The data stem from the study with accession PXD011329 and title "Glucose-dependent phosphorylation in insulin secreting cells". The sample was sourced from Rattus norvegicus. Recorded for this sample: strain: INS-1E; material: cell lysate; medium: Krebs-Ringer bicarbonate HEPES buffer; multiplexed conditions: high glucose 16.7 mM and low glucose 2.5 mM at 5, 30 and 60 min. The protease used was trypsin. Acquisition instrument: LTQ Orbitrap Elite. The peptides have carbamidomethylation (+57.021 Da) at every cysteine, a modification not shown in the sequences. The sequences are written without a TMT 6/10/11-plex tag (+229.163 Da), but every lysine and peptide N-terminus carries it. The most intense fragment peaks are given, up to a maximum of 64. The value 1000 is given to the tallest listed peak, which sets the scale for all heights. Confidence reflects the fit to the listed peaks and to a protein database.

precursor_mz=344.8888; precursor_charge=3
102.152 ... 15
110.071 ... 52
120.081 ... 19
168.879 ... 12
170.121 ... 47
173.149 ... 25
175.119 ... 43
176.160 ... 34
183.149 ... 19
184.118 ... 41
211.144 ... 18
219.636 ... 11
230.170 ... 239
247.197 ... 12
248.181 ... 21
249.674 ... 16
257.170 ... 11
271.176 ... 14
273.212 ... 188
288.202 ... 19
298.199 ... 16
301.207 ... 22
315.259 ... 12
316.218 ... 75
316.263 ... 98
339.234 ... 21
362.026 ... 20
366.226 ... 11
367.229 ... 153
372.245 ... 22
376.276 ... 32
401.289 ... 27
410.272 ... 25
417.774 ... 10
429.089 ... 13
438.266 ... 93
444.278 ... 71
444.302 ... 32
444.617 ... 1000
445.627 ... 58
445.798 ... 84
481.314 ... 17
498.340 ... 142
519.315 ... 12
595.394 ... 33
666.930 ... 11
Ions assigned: 175.119 [y1+], 288.202 [y2+], 401.289 [y3+], 498.340 [y4+], 249.674 [y4++], 595.394 [y5+], 298.199 [y5++], 367.229 [b1+], 184.118 [b1++], 438.266 [b2+], 219.636 [b2++], 271.176 [y2-NH3+], 481.314 [y4-NH3+], 339.234 [a1+], 410.272 [a2+], 110.071 [H immonium], 230.170 [whole tag]
ID: HAPPLLR (very strong)
PTMs: only the fixed ones
Calculated monoisotopic mass: 1031.6443 Da
Error: +0.3 ppm
Explained intensity: 32%
Backbone bonds with an ion: 6 of 6
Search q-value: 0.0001
Observed mass: 1031.645 Da
Order not fixed by the main ion series: none